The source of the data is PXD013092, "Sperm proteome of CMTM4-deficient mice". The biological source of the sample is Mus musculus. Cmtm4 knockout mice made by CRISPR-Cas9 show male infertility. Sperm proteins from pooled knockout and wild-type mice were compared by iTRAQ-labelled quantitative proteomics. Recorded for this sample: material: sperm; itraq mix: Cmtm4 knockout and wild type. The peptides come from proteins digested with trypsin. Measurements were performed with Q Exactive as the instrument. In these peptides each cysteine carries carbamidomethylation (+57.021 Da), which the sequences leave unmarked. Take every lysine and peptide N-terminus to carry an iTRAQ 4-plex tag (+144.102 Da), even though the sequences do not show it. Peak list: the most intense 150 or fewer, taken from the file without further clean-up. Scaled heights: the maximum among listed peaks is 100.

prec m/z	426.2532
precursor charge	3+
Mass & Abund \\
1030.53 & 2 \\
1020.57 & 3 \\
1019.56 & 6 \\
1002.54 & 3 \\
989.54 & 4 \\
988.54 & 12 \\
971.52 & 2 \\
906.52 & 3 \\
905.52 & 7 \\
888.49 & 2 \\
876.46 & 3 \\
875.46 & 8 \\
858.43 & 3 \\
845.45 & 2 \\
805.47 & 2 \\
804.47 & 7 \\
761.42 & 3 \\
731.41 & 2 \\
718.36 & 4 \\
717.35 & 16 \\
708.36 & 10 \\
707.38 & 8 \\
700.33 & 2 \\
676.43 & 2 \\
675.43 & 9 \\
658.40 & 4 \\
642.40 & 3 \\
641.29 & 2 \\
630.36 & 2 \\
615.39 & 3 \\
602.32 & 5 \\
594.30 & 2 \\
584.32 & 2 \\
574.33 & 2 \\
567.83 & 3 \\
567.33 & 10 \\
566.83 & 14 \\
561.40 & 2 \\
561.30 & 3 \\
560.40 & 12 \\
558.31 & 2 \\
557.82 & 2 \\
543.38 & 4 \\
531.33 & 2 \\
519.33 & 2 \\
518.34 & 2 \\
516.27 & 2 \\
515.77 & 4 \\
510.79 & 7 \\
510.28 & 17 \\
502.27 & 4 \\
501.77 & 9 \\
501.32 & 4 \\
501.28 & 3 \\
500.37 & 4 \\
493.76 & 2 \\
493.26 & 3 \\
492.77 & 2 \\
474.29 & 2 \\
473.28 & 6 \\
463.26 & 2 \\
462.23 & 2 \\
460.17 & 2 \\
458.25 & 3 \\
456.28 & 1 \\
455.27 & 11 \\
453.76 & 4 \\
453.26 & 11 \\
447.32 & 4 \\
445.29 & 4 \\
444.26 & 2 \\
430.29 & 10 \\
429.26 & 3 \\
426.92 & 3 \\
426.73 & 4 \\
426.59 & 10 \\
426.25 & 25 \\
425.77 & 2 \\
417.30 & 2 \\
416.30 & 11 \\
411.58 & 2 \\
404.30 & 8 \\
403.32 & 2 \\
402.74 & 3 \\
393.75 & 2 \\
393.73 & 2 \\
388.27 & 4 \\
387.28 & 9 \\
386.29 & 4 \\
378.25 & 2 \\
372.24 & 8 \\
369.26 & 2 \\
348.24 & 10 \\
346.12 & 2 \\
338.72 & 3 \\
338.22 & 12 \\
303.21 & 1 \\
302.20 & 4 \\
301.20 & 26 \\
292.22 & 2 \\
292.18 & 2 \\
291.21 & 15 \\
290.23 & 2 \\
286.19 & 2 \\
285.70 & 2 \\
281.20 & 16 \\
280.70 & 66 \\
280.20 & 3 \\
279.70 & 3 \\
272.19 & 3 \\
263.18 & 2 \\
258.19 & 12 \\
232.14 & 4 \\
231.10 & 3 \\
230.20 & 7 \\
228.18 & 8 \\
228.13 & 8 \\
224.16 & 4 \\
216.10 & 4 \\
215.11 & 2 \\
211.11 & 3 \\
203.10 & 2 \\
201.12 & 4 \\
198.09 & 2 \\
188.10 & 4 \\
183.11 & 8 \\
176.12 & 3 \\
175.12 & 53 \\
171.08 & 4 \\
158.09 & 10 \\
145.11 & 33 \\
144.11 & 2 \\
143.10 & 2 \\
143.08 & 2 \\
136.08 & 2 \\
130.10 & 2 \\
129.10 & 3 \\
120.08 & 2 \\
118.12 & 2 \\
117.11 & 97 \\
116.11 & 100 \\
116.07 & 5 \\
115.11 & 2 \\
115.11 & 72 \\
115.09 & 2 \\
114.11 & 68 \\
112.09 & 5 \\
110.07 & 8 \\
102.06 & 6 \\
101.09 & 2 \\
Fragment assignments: 102.06 -> imm E, 112.09 -> imm R-NH3, 114.11 -> tag reporter, 115.11 -> tag reporter, 115.11 -> tag reporter, 116.11 -> tag reporter, 117.11 -> tag reporter, 118.12 -> tag reporter isotope, 145.11 -> intact tag, 158.09 -> y1-NH3, 175.12 -> y1, 176.12 -> y1 isotope, 188.10 -> internal NT-CO, 198.09 -> internal NT-H2O, 203.10 -> internal TE-CO, 216.10 -> internal NT, 224.16 -> y2²⁺, 230.20 -> a1, 231.10 -> internal TE, 258.19 -> b1, 272.19 -> y3-NH3²⁺, 280.70 -> y3²⁺, 281.20 -> y3²⁺ isotope, 338.22 -> y4²⁺, 338.72 -> y4²⁺ isotope, 346.12 -> internal TED, 372.24 -> b2, 386.29 -> internal IK, 393.73 -> y5-H2O²⁺, 402.74 -> y5²⁺, 426.25 -> p³⁺, 426.59 -> p³⁺ isotope, 426.92 -> p³⁺ 2nd isotope, 430.29 -> y2-NH3, 444.26 -> y6-H2O²⁺, 445.29 -> a3, 447.32 -> y2, 453.26 -> y6²⁺, 453.76 -> y6²⁺ isotope, 455.27 -> b3-H2O, 456.28 -> b3-H2O isotope, 460.17 -> internal NTED, 473.28 -> b3, 474.29 -> b3 isotope, 501.28 -> y7-H2O²⁺, 501.32 -> internal DIK, 501.77 -> y7-NH3²⁺, 502.27 -> y7-NH3²⁺ isotope, 510.28 -> y7²⁺, 510.79 -> y7²⁺ isotope, 543.38 -> y3-NH3, 560.40 -> y3, 561.40 -> y3 isotope, 574.33 -> a4, 584.32 -> b4-H2O, 602.32 -> b4, 630.36 -> internal EDIK, 658.40 -> y4-NH3, 675.43 -> y4, 676.43 -> y4 isotope, 700.33 -> b5-NH3, 717.35 -> b5, 718.36 -> b5 isotope, 804.47 -> y5, 805.47 -> y5 isotope, 888.49 -> y6-NH3, 905.52 -> y6, 906.52 -> y6 isotope, 1002.54 -> y7-NH3, 1019.56 -> y7, 1020.57 -> y7 isotope
Best candidate: LNTEDIKR (prob. 0.99)
Elemental formula: C49[13C]6H97N15[15N]2O17 | Theoretical neutral mass: 1275.7390 Da | Mass error: -1.0 ppm | Share of listed intensity explained: 72% | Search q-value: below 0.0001 | From protein: ATP-citrate synthase (Acly, Q91V92) | Organism: Mus musculus | Neutral mass: 1275.738 Da